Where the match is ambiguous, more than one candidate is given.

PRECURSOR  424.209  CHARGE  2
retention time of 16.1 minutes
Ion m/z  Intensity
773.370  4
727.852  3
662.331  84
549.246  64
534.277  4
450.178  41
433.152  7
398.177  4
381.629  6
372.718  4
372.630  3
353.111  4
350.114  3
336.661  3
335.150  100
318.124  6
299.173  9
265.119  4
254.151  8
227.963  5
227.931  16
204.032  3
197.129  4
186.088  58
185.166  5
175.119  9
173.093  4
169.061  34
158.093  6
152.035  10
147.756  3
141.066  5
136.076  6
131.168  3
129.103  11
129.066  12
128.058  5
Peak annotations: 175.12 is y1 +R | 335.15 is y2 +C[+57.0215] | 450.18 is y3 +D | 549.25 is y4 +V | 662.33 is y5 +L | 186.09 is b2 +GQ | 299.17 is b3 +L | 318.12 is y2-NH3 | 433.15 is y3-NH3 | 773.37 is y6-NH3 | 169.06 is b2-NH3 | 158.09 is a2
Best hit: GQLVDC[+57.0215]R (0.99)

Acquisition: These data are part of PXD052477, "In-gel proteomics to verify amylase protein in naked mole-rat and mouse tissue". Organisms in this study: Mus musculus and Heterocephalus glaber. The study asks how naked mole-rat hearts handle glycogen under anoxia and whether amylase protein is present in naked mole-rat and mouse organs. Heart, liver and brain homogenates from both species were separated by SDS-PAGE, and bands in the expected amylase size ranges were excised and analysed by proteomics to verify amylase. Sample conditions: extract: in-gel tryptic digest. The protease here was trypsin. Recorded with HCD fragmentation (instrument: Orbitrap Exploris 480).